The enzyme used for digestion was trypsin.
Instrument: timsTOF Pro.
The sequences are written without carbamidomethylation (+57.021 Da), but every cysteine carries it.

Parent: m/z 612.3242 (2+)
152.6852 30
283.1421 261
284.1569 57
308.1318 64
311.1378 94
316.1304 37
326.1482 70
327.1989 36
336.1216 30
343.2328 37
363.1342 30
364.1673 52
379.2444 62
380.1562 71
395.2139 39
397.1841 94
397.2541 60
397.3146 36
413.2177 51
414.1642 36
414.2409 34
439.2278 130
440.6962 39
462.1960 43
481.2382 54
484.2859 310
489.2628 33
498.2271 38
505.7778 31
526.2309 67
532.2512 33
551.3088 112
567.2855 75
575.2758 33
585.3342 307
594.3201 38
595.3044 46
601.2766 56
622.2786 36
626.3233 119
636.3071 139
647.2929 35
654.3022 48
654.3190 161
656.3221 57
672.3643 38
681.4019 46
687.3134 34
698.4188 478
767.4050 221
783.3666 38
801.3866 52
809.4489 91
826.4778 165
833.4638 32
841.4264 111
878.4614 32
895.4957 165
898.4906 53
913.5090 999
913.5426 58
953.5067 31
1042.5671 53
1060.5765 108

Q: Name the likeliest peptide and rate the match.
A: YFSQITSHLK
Confidence: confident, 99%

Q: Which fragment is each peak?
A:
- 913.5090: y8
- 698.4188: y6
- 484.2859: y4
- 585.3342: y5
- 283.1421: a2
- 826.4778: y7
- 895.4957: y8-H2O
- 439.2278: internal-ITSH
- 1060.5765: y9
- 311.1378: b2
- 809.4489: y7-NH3
- 380.1562: b3-H2O
- 326.1482: internal-TSH
- 526.2309: b4
- 379.2444: y3-H2O
- 397.2541: y3
- 1042.5671: y9-H2O
- 622.2786: b5-NH3

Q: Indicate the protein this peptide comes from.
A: Legumain (LGMN, C0H9C5, Salmo salar), residues 332 to 341 (other genes whose proteins hold it: 1).

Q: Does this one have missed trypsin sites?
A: Count: 0.